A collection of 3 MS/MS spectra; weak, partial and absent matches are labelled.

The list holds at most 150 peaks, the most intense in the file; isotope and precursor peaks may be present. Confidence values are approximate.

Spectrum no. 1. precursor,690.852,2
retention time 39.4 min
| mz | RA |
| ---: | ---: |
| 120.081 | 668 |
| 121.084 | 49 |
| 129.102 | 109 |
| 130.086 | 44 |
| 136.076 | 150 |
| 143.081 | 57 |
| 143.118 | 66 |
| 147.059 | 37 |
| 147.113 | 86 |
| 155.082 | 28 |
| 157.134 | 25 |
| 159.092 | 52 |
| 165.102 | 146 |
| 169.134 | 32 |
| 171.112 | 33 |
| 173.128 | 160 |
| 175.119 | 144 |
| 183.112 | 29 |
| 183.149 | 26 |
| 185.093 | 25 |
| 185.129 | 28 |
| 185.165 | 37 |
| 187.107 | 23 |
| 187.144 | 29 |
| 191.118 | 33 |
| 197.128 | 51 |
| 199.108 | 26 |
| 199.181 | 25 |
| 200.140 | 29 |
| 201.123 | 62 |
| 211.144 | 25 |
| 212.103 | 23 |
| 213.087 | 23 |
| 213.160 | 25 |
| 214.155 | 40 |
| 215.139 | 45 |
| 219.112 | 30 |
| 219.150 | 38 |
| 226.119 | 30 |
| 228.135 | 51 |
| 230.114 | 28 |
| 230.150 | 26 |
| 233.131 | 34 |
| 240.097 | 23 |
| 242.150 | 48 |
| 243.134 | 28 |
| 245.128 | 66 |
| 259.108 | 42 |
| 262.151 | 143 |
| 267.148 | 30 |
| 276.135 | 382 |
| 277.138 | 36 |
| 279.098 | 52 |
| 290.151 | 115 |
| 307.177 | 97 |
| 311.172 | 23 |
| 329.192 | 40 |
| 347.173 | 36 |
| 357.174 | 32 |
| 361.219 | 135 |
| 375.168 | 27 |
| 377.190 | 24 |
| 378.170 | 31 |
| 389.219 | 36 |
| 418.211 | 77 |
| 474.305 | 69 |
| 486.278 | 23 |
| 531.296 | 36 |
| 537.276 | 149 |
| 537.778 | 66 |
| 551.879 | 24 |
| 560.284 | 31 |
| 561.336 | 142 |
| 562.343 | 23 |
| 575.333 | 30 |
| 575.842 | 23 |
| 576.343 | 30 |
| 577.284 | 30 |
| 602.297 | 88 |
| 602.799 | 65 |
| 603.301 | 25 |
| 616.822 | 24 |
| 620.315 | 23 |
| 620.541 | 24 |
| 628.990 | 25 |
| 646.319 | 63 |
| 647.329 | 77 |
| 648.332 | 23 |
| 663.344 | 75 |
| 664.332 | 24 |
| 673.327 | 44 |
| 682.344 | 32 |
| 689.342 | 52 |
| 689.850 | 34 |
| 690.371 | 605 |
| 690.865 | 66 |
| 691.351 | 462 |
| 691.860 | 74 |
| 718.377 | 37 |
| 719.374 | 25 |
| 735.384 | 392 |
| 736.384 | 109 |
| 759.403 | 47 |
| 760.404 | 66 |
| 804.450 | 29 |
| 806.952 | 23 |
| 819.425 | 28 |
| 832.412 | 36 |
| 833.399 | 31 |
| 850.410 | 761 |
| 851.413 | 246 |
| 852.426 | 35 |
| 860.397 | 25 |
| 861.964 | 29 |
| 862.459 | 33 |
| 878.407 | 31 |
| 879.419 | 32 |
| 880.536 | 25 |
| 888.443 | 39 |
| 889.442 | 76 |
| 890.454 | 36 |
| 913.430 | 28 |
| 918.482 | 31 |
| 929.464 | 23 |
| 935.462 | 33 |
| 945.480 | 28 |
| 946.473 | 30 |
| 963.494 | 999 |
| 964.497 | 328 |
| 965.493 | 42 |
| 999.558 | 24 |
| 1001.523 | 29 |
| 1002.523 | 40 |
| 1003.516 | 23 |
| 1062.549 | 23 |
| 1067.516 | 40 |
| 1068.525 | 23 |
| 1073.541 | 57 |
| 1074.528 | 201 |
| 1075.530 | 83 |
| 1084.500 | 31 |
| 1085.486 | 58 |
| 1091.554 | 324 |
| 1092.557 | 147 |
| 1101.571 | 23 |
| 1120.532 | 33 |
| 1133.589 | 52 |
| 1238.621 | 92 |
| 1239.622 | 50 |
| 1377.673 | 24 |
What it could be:
1. AAFQLDC[+71.0371]SIVSR - 0.90
Cleavages seen: 10 of 11; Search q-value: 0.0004; Protein match: Immunoglobulin superfamily member 3 (IGSF3, O75054); Organism: Homo sapiens; Order not shown by the fragments: none
Explained peaks: y8+ at 963.494, y7+ at 850.410, Imm-F at 120.081, y6+ at 735.384, internal-FQ at 276.135, y8+ 13C at 964.497, y9+ at 1091.554, y7+ 13C at 851.413, y9-NH3+ at 1074.528, internal-SI-CO at 173.128, y9-H2O++ at 537.276, y9+ 13C at 1092.557, y1+ at 175.119, y2+ at 262.151, y5+ at 561.336, y3+ at 361.219, b3+ at 290.151, y6+ 13C at 736.384, y10+ at 1238.621, y9-NH3+ 13C at 1075.530, b4+ at 418.211, y4+ at 474.305, y9-H2O++ 13C at 537.778, b6+ at 646.319, internal-SI at 201.123, b2+ at 143.081, y9-H2O+ at 1073.541, y10+ 13C at 1239.622, Imm-F 13C at 121.084, internal-QL at 242.150, y8+ 13C2 at 965.493, internal-QL-CO at 214.155, internal-IV-CO at 185.165, internal-FQ 13C at 277.138, internal-AFQ at 347.173, b5+ at 531.296, internal-FQL at 389.219, internal-AF-CO at 191.118, precursor-NH3++ at 682.344, y8-NH3+ at 946.473, internal-AF at 219.112, internal-SI-H2O at 183.112, y8-H2O+ at 945.480, internal-C[+71.0371]SI at 375.168, internal-IV at 213.160, y5+ 13C at 562.343, internal-VS at 187.107

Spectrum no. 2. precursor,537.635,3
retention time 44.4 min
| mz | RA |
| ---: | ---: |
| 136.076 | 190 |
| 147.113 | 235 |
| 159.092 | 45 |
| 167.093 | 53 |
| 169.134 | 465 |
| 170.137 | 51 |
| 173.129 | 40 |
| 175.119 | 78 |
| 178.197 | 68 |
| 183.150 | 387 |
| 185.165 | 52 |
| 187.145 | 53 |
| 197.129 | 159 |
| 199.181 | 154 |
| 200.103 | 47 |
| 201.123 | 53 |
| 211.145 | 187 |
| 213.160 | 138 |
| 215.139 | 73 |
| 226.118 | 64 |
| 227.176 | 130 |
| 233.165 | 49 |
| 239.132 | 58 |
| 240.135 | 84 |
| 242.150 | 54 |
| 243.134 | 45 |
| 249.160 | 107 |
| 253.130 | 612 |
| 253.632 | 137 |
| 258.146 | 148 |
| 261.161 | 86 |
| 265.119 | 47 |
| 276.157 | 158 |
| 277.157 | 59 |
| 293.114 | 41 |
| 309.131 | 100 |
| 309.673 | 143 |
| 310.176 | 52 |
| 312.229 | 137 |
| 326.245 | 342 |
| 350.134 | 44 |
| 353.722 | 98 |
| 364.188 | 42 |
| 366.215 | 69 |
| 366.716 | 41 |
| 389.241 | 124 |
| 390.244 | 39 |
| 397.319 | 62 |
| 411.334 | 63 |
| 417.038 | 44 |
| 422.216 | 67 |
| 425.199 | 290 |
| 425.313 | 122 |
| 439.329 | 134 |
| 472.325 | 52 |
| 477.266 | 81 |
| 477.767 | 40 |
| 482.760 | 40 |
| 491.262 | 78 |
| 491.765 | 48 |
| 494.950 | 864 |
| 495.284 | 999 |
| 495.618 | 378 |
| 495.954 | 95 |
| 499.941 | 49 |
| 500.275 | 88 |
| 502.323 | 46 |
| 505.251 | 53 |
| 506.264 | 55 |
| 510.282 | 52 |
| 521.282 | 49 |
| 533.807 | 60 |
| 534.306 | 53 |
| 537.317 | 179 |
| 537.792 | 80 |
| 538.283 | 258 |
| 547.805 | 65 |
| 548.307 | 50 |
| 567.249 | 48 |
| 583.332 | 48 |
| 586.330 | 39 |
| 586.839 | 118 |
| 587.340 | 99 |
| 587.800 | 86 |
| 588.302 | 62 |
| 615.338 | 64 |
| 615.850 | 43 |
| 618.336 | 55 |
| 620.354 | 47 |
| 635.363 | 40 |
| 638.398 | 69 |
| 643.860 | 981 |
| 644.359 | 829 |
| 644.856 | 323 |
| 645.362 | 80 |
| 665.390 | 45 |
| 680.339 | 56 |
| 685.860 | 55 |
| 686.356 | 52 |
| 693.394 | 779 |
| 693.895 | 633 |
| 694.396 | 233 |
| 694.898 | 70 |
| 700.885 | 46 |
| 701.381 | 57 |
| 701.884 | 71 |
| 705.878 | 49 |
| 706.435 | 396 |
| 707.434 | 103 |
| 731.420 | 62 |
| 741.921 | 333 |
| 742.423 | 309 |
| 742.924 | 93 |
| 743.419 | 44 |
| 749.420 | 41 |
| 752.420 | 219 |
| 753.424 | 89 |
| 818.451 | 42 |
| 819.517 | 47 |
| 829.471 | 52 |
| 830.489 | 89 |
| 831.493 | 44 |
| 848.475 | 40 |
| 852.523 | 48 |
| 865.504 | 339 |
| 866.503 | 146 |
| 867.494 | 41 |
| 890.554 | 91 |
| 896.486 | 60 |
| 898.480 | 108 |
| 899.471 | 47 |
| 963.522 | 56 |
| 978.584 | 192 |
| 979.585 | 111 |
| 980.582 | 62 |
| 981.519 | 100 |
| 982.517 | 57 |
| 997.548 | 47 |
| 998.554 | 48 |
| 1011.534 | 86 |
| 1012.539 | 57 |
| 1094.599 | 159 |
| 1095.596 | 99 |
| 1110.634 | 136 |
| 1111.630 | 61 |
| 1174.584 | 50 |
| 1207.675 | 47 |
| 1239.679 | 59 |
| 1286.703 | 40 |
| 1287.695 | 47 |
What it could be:
1. GAPVGGH[+57.0215]ILSYLLEK - 0.75
Explained peaks: y13+++ 13C at 495.284, y11++ at 643.860, y13+++ at 494.950, y11++ 13C at 644.359, y12++ at 693.394, y12++ 13C at 693.895, y13+++ 13C2 at 495.618, y7+ at 865.504, y13++ at 741.921, y11++ 13C2 at 644.856, y13++ 13C at 742.423, y1+ at 147.113, y12++ 13C2 at 694.396, y6+ at 752.420, y8+ at 978.584, Imm-Y at 136.076, y2+ at 276.157, y2-H2O+ at 258.146, y7+ 13C at 866.503, y3+ at 389.241, y9++ at 586.839, y8+ 13C at 979.585, internal-GGH[+57.0215] at 309.131, y9++ 13C at 587.340, y13+++ 13C3 at 495.954, y13++ 13C2 at 742.924, y6+ 13C at 753.424, y11++ 13C3 at 645.362, y12++ 13C3 at 694.898, internal-GGH[+57.0215]I at 422.216, b3+ at 226.118, y8+ 13C2 at 980.582, y2+ 13C at 277.157, internal-PVGGH[+57.0215]I at 618.336, internal-PVGGH[+57.0215] at 505.251, y11+ 13C at 1287.695, y4+ at 502.323, y5+ at 665.390, y13++ 13C3 at 743.419, internal-LSY at 364.188, y7-NH3+ at 848.475, y11+ at 1286.703, y3+ 13C at 390.244

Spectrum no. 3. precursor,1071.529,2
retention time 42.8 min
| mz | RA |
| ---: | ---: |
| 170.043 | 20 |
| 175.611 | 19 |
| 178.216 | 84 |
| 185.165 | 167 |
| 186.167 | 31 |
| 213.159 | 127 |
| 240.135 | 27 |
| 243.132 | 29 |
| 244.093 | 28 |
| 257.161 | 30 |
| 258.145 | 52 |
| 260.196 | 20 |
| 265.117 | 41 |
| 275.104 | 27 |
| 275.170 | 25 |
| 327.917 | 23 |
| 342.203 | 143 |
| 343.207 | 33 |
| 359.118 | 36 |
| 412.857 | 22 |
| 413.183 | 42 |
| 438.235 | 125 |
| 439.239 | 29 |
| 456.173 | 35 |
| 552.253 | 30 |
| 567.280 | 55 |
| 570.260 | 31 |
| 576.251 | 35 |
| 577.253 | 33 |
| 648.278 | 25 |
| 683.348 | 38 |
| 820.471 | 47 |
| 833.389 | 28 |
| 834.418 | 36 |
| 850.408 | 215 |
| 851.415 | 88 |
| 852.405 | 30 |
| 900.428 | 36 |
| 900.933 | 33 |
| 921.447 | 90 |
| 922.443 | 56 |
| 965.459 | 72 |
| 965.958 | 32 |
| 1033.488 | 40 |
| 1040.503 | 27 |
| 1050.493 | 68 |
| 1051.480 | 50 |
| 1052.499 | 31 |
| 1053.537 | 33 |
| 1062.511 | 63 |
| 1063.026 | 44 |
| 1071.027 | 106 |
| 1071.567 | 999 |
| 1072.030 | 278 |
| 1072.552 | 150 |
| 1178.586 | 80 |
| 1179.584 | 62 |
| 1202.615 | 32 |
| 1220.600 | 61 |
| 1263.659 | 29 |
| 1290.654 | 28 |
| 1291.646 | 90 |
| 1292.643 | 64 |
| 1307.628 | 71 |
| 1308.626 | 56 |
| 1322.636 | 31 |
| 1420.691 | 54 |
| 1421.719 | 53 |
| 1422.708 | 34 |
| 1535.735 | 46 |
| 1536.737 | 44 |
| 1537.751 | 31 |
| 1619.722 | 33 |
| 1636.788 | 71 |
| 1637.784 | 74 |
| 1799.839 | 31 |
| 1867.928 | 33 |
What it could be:
1. VIEYTDLEKEAPWEYQK via the M+1 peak - 0.99
Cleavages seen: 12 of 16; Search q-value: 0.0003; Protein match: ATP-binding cassette sub-family C member 4 (ABCC4, O15439); Organism: Homo sapiens; Order not shown by the fragments: V1-I2, D6-L7, P12-W13, Q16-K17
Explained peaks: y6+ at 850.408, a2+ at 185.165, b3+ at 342.203, b2+ at 213.159, y3+ at 438.235, precursor++ at 1071.027, b11+ at 1291.646, y7+ at 921.447, y6+ 13C at 851.415, y9+ at 1178.586, y13+ 13C at 1637.784, y13+ at 1636.788, y10+ at 1307.628, y8+ at 1050.493, b11+ 13C at 1292.643, precursor-NH3++ at 1062.511, y9+ 13C at 1179.584, b10+ at 1220.600, y7+ 13C at 922.443, y10+ 13C at 1308.626, y4+ at 567.280, y2-NH3+ at 258.145, y12+ at 1535.735, y12+ 13C at 1536.737, internal-PWE at 413.183, internal-YT at 265.117, y14++ at 900.428, b7+ at 834.418, y14++ 13C at 900.933, b3+ 13C at 343.207, y14+ at 1799.839, a2+ 13C at 186.167, y12+ 13C2 at 1537.751, b14++ at 852.405, y2-H2O+ at 257.161, y3+ 13C at 439.239, internal-IE at 243.132, y6-NH3+ at 833.389, y2+ at 275.170

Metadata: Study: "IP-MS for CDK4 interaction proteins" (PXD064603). The biological source of the sample is Homo sapiens. Flag immunoprecipitation-mass spectrometry was used to find proteins that interact with CDK4, seeking deubiquitinases that control CDK4 stability. HEK-293T cells were transfected with Flag-tagged CDK4 or an empty Flag vector and the anti-Flag pull-downs were compared. Recorded for this sample: strain: HEK-293T; material: cells; genotype: Flag empty vector; treatment: anti-Flag immunoprecipitation; time: 48 h after transfection; extract: Flag M2-agarose pull-down, SDS-PAGE. Digested with trypsin. Spectra from Orbitrap Fusion Lumos, fragmentation method HCD.